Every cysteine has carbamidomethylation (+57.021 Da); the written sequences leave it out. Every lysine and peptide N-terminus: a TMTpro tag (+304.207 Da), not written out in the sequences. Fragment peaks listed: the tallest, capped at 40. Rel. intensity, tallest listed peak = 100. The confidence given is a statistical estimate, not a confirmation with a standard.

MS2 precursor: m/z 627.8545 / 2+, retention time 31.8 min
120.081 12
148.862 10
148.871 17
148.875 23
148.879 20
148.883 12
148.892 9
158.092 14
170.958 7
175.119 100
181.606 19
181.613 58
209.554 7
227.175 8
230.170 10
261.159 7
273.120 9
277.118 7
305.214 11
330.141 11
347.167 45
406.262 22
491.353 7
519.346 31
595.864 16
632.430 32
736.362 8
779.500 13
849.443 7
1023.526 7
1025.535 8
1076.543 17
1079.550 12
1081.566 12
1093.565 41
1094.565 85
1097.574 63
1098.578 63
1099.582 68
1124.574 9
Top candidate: TLLFEGDR (secure, 99%)
Chemical formula: C50[13C]7H92N12[15N]2O17
Calculated mass: 1253.6940 Da
Backbone bonds with an ion: 6 of 7
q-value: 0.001
From protein: Alkyldihydroxyacetonephosphate synthase, peroxisomal (AGPS, O00116)
Protein positions: 467-474
Peptide ends: one end was not made by the enzyme
Order taken from the database: G6-D7
Annotated peaks: {"175.119": "y1", "347.167": "y3", "736.362": "y6", "849.443": "y7", "406.262": "b1", "519.346": "b2", "632.430": "b3", "779.500": "b4", "158.092": "y1-NH3", "273.120": "y2-NH3", "330.141": "y3-NH3", "491.353": "a2", "120.081": "F immonium", "305.214": "cleaved tag"}

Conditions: The specimen is from Homo sapiens. Urea lysis, reduction and alkylation, chloroform-methanol precipitation, LysC/trypsin digestion, TMT labelling, basic pH reversed-phase fractionation (96 concatenated to 24, 12 analysed), LC-MS/MS on Orbitrap Eclipse. Conditions of this sample: material: Merkel cell carcinoma cells. Digestion was done with trypsin. Instrument: Orbitrap Eclipse (fragmentation by HCD).